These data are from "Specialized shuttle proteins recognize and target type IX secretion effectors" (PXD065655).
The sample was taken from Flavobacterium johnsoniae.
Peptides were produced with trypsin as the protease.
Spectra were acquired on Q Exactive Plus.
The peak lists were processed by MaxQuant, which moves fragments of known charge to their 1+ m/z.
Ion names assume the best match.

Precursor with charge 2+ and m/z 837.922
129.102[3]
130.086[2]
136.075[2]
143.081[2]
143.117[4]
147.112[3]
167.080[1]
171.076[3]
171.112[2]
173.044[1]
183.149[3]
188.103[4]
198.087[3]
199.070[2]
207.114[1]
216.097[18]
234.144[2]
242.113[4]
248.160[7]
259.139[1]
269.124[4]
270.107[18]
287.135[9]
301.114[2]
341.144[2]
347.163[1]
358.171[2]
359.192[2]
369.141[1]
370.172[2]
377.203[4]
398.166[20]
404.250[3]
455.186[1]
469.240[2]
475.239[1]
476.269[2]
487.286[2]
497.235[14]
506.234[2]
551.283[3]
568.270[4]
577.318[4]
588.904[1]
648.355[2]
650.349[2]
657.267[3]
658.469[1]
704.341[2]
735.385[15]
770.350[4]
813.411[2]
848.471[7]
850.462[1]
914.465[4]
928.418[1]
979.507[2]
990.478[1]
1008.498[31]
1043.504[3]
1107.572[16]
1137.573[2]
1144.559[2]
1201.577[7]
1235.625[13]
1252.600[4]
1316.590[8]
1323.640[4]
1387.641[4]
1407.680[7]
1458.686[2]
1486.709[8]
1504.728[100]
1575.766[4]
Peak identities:
* 147.112 = y1 +K
* 248.160 = y2 +T
* 377.203 = y3 +E
* 476.269 = y4 +V
* 577.318 = y5 +T
* 648.355 = y6 +A
* 735.385 = y7 +S
* 848.471 = y8 +I
* 1008.498 = y9 +C[Carbamidomethyl]
* 1107.572 = y10 +V
* 1235.625 = y11 +Q
* 1407.680 = y12 +D[Carbamidomethyl]
* 704.341 = y12^2
* 1504.728 = y13 +P
* 1575.766 = y14 +A
* 171.112 = b2 +VA
* 568.270 = b5 +PD[Carbamidomethyl]Q
* 129.102 = y1-H2O
* 130.086 = y1-NH3
* 359.192 = y3-H2O
* 1486.709 = y13-H2O
* 143.117 = a2
* 242.113 = internal-PD[Carbamidomethyl]-CO
* 270.107 = internal-PD[Carbamidomethyl]
* 301.114 = internal-D[Carbamidomethyl]Q
* 341.144 = internal-APD[Carbamidomethyl]
* 398.166 = internal-PD[Carbamidomethyl]Q
* 497.235 = internal-PD[Carbamidomethyl]QV
* 657.267 = internal-PD[Carbamidomethyl]QVC[Carbamidomethyl]
* 770.350 = internal-PD[Carbamidomethyl]QVC[Carbamidomethyl]I
Match: VAPD[Carbamidomethyl]QVC[Carbamidomethyl]ISATVETK 90%
PTMs: carbamidomethylation on D4 and carbamidomethylation on C7 | Elemental formula: C70H119N19O26S | Monoisotopic mass: 1673.8294 Da | Matched intensity: 70% | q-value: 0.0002